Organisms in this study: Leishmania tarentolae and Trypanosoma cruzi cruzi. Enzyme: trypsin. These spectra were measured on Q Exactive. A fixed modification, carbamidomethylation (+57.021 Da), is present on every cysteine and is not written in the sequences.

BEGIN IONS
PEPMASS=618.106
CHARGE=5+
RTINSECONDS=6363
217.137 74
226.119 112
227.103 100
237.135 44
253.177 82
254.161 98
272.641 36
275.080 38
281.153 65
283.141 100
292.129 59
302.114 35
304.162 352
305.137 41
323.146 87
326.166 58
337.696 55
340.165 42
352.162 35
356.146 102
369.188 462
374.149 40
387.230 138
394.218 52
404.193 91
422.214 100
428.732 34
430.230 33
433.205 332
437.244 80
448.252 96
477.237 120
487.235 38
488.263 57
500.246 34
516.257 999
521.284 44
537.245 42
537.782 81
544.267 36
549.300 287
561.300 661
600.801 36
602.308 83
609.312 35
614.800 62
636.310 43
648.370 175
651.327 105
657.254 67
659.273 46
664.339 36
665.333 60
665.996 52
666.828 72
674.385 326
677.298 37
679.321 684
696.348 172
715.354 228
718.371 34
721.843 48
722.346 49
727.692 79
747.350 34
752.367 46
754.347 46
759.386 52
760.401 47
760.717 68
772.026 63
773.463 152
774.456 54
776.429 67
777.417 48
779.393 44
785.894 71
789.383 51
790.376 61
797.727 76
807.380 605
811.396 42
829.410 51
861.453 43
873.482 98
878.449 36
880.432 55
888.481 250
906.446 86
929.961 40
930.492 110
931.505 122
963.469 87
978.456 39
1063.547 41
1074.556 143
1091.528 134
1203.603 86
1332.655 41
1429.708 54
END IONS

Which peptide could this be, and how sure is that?
RPDFYQVGQHVDKSPEEWDVIKEER - 99%

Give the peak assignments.
227.103 [internal PE], 237.135 [b2-NH3], 254.161 [b2], 272.641 [y4-NH3^2+], 281.153 [y4^2+], 292.129 [internal YQ], 302.114 [internal WD], 304.162 [y2], 323.146 [internal GQH], 337.696 [y5^2+], 340.165 [b5^2+], 352.162 [b3-NH3], 356.146 [internal PEE], 369.188 [b3], 387.230 [y6^2+], 404.193 [b6^2+], 422.214 [internal VGQH], 430.230 [internal VDKS], 433.205 [y3], 477.237 [y11^3+], 488.263 [a4], 516.257 [b4], 537.782 [y8^2+], 544.267 [y4-NH3], 561.300 [y4], 602.308 [y9^2+], 614.800 [b10^2+], 651.327 [a5], 657.254 [internal PEEWD], 664.339 [b11^2+], 665.996 [y16^3+], 666.828 [y10^2+], 674.385 [y5], 679.321 [b5], 715.354 [y11^2+], 721.843 [b12^2+], 722.346 [b12^2+ 13C], 727.692 [y18^3+], 760.717 [y19^3+], 772.026 [b19^3+], 785.894 [b13^2+], 807.380 [b6], 829.410 [b14^2+], 878.449 [a7], 880.432 [y14^2+], 888.481 [y7], 906.446 [b7], 929.961 [y15^2+], 963.469 [b8], 1074.556 [y8], 1091.528 [b9], 1203.603 [y9], 1332.655 [y10], 1429.708 [y11]